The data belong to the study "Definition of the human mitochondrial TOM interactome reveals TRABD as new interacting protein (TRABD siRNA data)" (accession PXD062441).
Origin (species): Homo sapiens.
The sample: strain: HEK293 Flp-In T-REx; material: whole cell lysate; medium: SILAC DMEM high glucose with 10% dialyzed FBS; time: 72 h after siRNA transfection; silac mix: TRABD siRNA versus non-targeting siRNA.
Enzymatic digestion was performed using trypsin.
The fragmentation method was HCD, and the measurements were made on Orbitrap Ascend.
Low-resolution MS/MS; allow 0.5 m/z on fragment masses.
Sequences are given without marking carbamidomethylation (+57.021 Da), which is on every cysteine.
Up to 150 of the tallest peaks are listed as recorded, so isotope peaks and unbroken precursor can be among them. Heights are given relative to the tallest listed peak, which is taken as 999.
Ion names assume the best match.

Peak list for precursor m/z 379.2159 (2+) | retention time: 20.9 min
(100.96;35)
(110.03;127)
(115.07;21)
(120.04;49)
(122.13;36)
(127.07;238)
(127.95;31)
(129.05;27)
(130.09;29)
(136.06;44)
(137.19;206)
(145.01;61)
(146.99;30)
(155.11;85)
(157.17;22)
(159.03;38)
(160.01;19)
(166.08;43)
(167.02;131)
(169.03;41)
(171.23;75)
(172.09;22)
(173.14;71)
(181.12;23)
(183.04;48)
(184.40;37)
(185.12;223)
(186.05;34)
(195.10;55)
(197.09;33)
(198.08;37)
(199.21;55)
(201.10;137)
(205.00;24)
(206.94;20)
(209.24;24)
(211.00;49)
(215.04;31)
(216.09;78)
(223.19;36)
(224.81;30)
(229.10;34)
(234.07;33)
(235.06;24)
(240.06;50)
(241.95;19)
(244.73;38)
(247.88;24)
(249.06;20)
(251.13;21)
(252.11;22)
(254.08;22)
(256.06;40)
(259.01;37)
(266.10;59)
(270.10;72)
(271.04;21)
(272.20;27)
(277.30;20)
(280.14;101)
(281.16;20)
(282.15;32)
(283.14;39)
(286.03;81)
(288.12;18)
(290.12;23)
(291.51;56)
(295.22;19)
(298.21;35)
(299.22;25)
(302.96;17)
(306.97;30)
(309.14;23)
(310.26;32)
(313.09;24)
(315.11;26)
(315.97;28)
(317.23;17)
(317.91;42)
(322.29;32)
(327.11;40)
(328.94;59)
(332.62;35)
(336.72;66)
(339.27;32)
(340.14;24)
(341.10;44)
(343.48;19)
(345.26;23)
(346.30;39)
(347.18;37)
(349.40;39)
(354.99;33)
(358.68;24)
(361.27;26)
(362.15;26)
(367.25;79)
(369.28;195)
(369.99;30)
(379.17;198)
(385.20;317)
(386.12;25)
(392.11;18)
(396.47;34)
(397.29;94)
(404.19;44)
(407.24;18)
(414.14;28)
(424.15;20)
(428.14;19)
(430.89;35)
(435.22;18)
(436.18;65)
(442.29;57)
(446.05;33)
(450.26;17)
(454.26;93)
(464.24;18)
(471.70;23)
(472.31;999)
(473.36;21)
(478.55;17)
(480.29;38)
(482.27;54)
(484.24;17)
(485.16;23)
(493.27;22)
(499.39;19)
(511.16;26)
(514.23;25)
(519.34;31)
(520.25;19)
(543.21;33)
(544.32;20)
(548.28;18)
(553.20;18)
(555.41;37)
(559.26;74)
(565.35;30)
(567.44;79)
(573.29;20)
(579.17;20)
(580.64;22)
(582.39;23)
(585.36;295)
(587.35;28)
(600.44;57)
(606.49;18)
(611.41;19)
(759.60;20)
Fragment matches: 185.12 y1+; 472.31 y4+; 559.26 y5+; 280.14 y5++; 199.21 b2+; 286.03 b3+; 167.02 y1-H2O+; 454.26 y4-H2O+; 181.12 b2-H2O+; 473.36 y4+ isotope
Assignment: VVSMVGR(+10) - good
Mods: a heavy SILAC label on R7 | Molecular formula: C25[13C]6H58N6[15N]4O9S | Calculated mass: 756.4192 Da | Protein match: DNA polymerase delta catalytic subunit (POLD1, P28340) | Residues: 448-454